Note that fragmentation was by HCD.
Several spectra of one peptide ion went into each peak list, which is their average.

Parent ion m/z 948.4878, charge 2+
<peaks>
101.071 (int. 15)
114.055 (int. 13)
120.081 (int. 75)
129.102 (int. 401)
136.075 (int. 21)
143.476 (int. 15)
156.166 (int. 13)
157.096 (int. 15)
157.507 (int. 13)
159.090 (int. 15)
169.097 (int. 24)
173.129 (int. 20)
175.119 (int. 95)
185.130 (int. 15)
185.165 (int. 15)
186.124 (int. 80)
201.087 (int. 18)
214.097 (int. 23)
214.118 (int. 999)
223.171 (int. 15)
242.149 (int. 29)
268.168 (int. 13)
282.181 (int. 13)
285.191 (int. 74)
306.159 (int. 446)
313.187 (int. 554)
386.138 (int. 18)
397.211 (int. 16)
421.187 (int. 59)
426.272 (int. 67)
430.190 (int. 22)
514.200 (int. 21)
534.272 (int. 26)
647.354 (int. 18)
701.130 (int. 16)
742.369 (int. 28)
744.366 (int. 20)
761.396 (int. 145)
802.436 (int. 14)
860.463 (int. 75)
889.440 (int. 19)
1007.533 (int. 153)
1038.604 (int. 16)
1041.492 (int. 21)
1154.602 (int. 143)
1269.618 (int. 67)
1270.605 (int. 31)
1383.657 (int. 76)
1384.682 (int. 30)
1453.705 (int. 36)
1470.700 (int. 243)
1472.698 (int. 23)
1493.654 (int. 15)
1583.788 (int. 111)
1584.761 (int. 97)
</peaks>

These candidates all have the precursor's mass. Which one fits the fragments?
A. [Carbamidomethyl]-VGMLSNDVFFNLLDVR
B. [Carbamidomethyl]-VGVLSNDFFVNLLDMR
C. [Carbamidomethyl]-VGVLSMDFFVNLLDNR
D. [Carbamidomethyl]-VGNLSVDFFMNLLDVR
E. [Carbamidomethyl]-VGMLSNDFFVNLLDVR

Select B ([Carbamidomethyl]-VGVLSNDFFVNLLDMR).

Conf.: 0.99
What each peak is: 120.081 (immonium F) | 129.102 (a1) | 157.096 (b1) | 175.119 (y1) | 186.124 (a2) | 214.118 (b2) | 285.191 (a3) | 306.159 (y2) | 313.187 (b3) | 421.187 (y3) | 426.272 (b4) | 430.190 (int LSND) | 534.272 (y4) | 647.354 (y5) | 742.369 (b7) | 744.366 (y6-NH3) | 761.396 (y6) | 860.463 (y7) | 889.440 (b8) | 1007.533 (y8) | 1154.602 (y9) | 1269.618 (y10) | 1270.605 (y10 isotope) | 1470.700 (y12) | 1583.788 (y13)